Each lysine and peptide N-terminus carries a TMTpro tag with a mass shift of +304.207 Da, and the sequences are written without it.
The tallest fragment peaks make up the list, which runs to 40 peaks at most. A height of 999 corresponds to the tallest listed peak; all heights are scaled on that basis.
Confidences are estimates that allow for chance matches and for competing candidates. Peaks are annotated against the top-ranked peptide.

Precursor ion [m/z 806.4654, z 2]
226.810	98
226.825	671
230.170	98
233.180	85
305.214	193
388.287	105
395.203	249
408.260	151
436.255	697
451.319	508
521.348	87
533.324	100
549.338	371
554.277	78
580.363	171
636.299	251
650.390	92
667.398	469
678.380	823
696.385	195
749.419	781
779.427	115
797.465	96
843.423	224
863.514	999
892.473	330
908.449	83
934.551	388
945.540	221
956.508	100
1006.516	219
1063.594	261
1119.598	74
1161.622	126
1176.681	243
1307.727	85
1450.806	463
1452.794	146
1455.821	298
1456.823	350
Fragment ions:
305.214 → intact tag
408.260 → a1
436.255 → b1
451.319 → y1
521.348 → a2
549.338 → b2
580.363 → y2
650.390 → a3
667.398 → y3
678.380 → b3
749.419 → b4
797.465 → precursor-18(2+)
863.514 → y5
934.551 → y6
945.540 → b6
1063.594 → y7
1161.622 → b8
1176.681 → y8
Possible peptides:
1. MIEAPVSEK [99%]
Protein match: arsenite-transporting ATPase (Bd3763, Q6MH02)
Position in protein: 235-243
Species: Bdellovibrio bacteriovorus
Measured neutral mass: 1610.916 Da
Order not shown by the fragments: P5-V6
Likely also present: VEYM[Oxidation]LQSQINPQLAGHGGR (3+, m/z 806.75): b2 533.324, y6 554.277, b3 696.385, b4 843.423, y9 892.473, b5 956.508, y10 1006.516, y11 1119.598

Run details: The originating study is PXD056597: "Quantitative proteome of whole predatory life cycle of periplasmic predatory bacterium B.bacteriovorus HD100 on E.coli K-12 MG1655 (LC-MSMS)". The sample originates from Bdellovibrio bacteriovorus HD100. The protein sample was treated with trypsin for digestion. Acquisition instrument: Orbitrap Fusion Lumos.